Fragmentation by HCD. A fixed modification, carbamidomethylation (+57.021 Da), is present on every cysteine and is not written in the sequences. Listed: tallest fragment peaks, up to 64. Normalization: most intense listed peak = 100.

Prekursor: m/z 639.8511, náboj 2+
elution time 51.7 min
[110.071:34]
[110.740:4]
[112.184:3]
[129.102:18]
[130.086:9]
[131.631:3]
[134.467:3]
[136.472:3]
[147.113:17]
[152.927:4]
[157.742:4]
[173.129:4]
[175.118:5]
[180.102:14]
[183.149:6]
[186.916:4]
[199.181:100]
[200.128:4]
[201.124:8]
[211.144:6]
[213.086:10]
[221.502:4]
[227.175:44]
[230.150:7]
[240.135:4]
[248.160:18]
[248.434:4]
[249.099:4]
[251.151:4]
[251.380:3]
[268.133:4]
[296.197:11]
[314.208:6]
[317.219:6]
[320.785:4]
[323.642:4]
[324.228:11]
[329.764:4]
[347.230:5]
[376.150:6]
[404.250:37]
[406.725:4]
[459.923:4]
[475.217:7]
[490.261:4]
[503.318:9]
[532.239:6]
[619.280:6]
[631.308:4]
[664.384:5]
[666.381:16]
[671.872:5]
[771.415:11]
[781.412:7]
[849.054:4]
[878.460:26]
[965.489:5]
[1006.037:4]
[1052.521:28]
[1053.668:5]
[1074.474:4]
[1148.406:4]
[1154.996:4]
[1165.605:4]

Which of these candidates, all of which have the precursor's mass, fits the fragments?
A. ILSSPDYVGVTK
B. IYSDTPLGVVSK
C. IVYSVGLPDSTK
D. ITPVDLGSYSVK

A.

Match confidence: 99%
Marked peaks: y1 (147.11); y2 (248.16); y3 (347.23); y4 (404.25); y5 (503.32); y6 (666.38); y7 (781.41); y8 (878.46); y9 (965.49); y10 (1052.52); y11 (1165.61); b2 (227.18); b3 (314.21); y1-H2O (129.10); y1-NH3 (130.09); y2-H2O (230.15); b3-H2O (296.20); a2 (199.18); internal LS-CO (173.13); internal LS (201.12); internal PD (213.09); internal PDY (376.15); internal PDYV (475.22); internal PDYVG (532.24); internal PDYVGV (631.31)